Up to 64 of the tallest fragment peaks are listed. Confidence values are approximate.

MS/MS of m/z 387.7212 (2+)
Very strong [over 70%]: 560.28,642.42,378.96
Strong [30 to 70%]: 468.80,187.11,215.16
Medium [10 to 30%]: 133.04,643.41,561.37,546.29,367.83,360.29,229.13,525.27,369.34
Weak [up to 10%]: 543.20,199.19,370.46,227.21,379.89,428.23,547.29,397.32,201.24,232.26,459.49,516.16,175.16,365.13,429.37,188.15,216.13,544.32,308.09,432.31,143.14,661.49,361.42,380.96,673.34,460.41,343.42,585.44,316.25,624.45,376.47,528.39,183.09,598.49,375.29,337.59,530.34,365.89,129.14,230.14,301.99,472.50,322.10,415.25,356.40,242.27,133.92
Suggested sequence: TLKEAVN
Confidence in the match: near certain
Mods: none; Molecular formula: C33H59N9O12; Precursor mass error: -0.6 ppm; Bonds covered: 4 of 6; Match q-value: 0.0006; Precursor neutral mass: 773.428 Da; Stretches of unproven order: T1-L2, E4-A5
Ions assigned:
133.04,y1
187.11,a2
215.16,b2
232.26,y2
378.96,precursor-H2O^2
432.31,y4
525.27,b5-H2O
543.20,b5 or y5-NH3
560.28,y5
561.37,y5 iso1
642.42,b6
643.41,b6 iso1

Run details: Species in the dataset: Bathymodiolus thermophilus and Bathymodiolus azoricus. Cleavage enzyme: trypsin. The fragment scans are low resolution (about ±0.5 m/z).